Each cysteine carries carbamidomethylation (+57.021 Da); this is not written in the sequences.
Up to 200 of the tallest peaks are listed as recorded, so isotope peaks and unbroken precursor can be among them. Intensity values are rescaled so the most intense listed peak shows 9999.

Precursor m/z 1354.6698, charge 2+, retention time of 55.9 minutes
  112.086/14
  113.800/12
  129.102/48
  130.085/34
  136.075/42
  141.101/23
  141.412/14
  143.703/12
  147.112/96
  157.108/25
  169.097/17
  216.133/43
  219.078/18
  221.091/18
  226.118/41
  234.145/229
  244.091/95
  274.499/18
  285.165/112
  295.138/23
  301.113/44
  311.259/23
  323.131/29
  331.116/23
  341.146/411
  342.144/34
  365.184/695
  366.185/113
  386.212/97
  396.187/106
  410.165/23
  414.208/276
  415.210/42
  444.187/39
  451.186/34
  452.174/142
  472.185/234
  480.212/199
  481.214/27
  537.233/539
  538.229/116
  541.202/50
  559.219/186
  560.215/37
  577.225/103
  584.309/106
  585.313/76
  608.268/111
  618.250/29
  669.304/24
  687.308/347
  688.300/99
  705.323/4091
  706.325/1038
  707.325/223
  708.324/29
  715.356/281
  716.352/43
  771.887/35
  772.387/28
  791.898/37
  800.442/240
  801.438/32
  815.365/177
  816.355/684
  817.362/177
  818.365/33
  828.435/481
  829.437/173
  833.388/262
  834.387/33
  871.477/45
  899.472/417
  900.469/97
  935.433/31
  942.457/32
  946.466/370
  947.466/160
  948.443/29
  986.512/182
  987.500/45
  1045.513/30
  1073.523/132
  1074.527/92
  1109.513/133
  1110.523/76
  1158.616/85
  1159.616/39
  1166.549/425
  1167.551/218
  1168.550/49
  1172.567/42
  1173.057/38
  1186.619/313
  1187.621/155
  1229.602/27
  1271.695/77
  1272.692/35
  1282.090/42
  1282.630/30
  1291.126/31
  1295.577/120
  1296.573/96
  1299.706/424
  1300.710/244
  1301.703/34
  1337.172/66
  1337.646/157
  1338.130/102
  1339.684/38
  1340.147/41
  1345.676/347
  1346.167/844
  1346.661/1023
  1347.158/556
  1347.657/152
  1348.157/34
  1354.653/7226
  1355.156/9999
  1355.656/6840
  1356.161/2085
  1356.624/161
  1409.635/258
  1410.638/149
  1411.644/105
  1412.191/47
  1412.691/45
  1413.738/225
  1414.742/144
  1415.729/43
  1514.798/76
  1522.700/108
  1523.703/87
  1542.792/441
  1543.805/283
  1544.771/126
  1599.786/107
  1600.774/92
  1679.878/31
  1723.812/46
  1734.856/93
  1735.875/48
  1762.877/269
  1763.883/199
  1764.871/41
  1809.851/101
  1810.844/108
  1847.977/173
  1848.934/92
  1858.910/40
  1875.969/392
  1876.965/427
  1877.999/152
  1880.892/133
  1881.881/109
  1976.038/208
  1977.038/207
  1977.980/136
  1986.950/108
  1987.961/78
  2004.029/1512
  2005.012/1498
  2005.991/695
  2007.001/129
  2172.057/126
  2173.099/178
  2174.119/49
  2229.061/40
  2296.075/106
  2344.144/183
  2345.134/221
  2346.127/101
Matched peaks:
112.086: imm R-NH3
129.102: y1-H2O
130.085: y1-NH3
136.075: imm Y
141.101: internal PA-CO
147.112: y1
169.097: internal PA
216.133: y2-H2O
219.078: internal MS
221.091: internal GY
226.118: internal QP
234.145: y2
244.091: internal NE
285.165: b2
301.113: internal NEG
341.146: internal PAGD
365.184: y3
366.185: y3 isotope
386.212: a3
414.208: b3
415.210: b3 isotope
472.185: internal PAGDM
480.212: y4
481.214: y4 isotope
537.233: y5
559.219: internal PAGDMS
584.309: b5
585.313: b5 isotope
608.268: y6
687.308: y7-H2O
688.300: y7-NH3
705.323: y7
706.325: y7 isotope
707.325: y7 2nd isotope
708.324: y7 3rd isotope
715.356: b6
716.352: b6 isotope
771.887: b14 2+
772.387: b14 2+ isotope
791.898: b15-NH3 2+
800.442: a7
801.438: a7 isotope
815.365: y8-H2O
816.355: y8-NH3
817.362: y8-NH3 isotope
818.365: y8-NH3 2nd isotope
828.435: b7
829.437: b7 isotope
833.388: y8
834.387: y8 isotope
871.477: a8
899.472: b8
900.469: b8 isotope
946.466: y9
947.466: y9 isotope
986.512: b9
1073.523: b10
1074.527: b10 isotope
1109.513: y10
1110.523: y10 isotope
1166.549: y11
1167.551: y11 isotope
1168.550: y11 2nd isotope
1172.567: b22 2+
1186.619: b11
1187.621: b11 isotope
1229.602: b23-NH3 2+
1295.577: y12
1296.573: y12 isotope
1299.706: b12
1300.710: b12 isotope
1301.703: b12 2nd isotope
1345.676: prec-H2O 2+
1346.167: prec-NH3 2+
1346.661: prec-NH3 2+ isotope
1347.158: prec-NH3 2+ 2nd isotope
1347.657: prec-NH3 2+ 3rd isotope
1409.635: y13
1410.638: y13 isotope
1411.644: y13 2nd isotope
1413.738: b13
1414.742: b13 isotope
1514.798: a14
1522.700: y14
1523.703: y14 isotope
1542.792: b14
1543.805: b14 isotope
1599.786: b15
1762.877: b16
1763.883: b16 isotope
1764.871: b16 2nd isotope
1809.851: y17
1810.844: y17 isotope
1858.910: b17-NH3
1875.969: b17
1876.965: b17 isotope
1880.892: y18
1881.881: y18 isotope
1986.950: b18-NH3
1987.961: b18-NH3 isotope
2004.029: b18
2344.144: b22
2345.134: b22 isotope
2346.127: b22 2nd isotope
Shortlist:
1) RQEGLMIASSLLNEGYLQPAGDMSK [0.99]
Formula: C115H190N32O39S2
Precursor error: -2.2 ppm
Intensity explained: 44%
Backbone bonds with an ion: 22 of 24
Neutral mass: 2707.325 Da
Residues the ladder does not order: R1-Q2, G4-L5

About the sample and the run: The sample derives from Homo sapiens. Fragmentation used: HCD.